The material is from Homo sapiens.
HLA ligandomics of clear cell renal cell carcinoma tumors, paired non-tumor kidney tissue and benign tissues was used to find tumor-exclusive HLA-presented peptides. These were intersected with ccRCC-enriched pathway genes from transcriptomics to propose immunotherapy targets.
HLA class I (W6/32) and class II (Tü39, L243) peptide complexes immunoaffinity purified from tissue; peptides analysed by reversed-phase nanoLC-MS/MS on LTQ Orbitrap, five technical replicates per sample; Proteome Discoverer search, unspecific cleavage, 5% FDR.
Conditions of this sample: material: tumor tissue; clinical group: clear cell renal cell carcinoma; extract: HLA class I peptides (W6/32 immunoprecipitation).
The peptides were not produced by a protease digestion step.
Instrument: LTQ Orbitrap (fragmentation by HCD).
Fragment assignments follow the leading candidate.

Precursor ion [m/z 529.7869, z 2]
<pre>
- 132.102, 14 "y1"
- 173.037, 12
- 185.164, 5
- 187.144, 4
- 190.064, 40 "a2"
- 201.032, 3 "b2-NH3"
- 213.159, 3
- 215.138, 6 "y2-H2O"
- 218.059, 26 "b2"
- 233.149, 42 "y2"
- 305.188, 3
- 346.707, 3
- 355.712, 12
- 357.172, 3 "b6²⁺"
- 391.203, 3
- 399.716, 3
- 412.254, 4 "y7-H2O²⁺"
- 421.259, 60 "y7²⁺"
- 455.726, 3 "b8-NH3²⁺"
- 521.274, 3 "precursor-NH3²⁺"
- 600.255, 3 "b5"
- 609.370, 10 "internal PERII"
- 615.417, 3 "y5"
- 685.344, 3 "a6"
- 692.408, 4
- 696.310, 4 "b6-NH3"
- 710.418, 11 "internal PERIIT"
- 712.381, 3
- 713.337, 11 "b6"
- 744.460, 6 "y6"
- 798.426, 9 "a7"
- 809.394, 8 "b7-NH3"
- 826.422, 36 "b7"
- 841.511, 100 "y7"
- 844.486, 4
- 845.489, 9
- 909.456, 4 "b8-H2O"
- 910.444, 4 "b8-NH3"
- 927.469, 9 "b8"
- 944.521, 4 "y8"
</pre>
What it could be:
#1 NCPERIITL (0.99)
Modifications: none; Calculated monoisotopic mass: 1057.5590 Da; Error: +0.2 ppm; Matched intensity: 87%; Cleavages seen: 8 of 8; Neutral mass: 1057.559 Da